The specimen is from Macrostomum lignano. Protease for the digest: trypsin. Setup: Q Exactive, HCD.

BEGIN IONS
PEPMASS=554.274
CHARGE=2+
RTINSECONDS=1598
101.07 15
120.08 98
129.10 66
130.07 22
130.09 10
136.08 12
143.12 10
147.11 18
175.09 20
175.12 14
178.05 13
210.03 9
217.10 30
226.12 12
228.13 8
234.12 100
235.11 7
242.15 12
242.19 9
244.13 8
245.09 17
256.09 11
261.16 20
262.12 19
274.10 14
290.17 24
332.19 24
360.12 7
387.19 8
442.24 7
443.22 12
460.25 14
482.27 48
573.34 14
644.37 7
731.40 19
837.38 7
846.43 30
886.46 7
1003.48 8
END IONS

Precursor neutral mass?
1106.533 Da; that is (m/z − 1.00728) times 2.

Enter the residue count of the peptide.
10 residues long.

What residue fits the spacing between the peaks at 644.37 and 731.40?
The match is serine (S): gap 87.03, residue mass 87.03.

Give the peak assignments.
147.11 y1+ +K, 261.16 y2+ +N, 332.19 y3+ +A, 460.25 y4+ +Q, 573.34 y5+ +L, 644.37 y6+ +A, 731.40 y7+ +S, 846.43 y8+ +D, 262.12 b2+ +NF, 129.10 y1-H2O+, 130.09 y1-NH3+, 244.13 y2-NH3+, 442.24 y4-H2O+, 443.22 y4-NH3+, 245.09 b2-NH3+, 360.12 b3-NH3+, 234.12 a2+, 242.15 internal-LQ, 256.09 internal-DSA-H2O, 274.10 internal-DSA, 387.19 internal-DSAL, 101.07 immonium Q, 120.08 immonium F

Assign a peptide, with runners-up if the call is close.
NFDSALQANK
Posterior probability: 99%
Other possibilities: -

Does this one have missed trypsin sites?
Count: 0.

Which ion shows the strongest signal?
m/z 234.12 represents a2+, namely the first 2 residues (NF), charge 1+, minus CO.